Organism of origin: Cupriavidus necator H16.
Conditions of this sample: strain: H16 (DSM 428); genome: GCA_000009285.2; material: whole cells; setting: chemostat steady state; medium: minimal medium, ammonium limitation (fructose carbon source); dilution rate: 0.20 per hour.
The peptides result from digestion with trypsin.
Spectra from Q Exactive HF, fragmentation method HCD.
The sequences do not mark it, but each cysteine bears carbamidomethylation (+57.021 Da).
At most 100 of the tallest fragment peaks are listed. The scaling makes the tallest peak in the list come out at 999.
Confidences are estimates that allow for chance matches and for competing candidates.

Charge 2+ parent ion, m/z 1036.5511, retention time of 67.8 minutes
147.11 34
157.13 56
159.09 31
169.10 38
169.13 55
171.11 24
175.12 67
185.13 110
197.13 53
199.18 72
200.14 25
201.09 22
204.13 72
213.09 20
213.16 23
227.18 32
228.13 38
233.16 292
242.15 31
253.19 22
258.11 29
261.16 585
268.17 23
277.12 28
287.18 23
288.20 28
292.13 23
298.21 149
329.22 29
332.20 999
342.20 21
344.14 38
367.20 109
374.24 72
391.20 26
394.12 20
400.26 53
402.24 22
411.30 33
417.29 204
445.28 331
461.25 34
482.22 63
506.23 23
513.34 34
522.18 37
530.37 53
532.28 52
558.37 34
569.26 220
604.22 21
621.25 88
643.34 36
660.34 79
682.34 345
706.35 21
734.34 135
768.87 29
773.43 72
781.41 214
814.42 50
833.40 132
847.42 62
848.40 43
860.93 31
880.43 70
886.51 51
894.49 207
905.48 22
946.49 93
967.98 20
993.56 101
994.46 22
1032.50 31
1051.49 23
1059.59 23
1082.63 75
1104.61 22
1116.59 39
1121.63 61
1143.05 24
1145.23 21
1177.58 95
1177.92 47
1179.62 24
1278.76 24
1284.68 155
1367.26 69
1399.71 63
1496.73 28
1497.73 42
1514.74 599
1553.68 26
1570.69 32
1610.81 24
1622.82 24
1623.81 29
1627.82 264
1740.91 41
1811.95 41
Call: FLALIN(+0.98)DYQVLVLSDYGK
Reliability: 99%
Other candidates: nothing close
Modifications: deamidation on N6; Mass error: -0.1 ppm; Bonds covered: 16 of 17; Source protein: D-beta-D-heptose 7-phophosphate kinase (hldA, Q0KDH1); Location: 140-157; Precursor neutral mass: 2071.088 Da; Order not shown by the fragments: F1-L2
Labelled peaks: y1 (147.11); internal-LA-CO (157.13); internal-LA (185.13); internal-LI-CO (199.18); internal-QV-CO (200.14); y2 (204.13); internal-VL (213.16); internal-LI (227.18); internal-QV (228.13); a2 (233.16); b2 (261.16); internal-YQ (292.13); internal-LAL (298.21); b3 (332.20); internal-LIN(+0.98) (342.20); internal-IN(+0.98)D (344.14); y3 (367.20); internal-YQV (391.20); internal-N(+0.98)DY (394.12); internal-LALI (411.30); a4 (417.29); b4 (445.28); y4 (482.22); internal-DYQV (506.23); internal-N(+0.98)DYQ (522.18); a5 (530.37); b5 (558.37); y5 (569.26); y6 (682.34); y7 (781.41); y14++ (814.42); y8 (894.49); y9 (993.56); y10 (1121.63); y11 (1284.68); y12 (1399.71); y13-H2O (1496.73); y13-H2O 13C (1497.73); y13 (1514.74); y14-NH3 (1610.81); y14 (1627.82); y15 (1740.91); y16 (1811.95)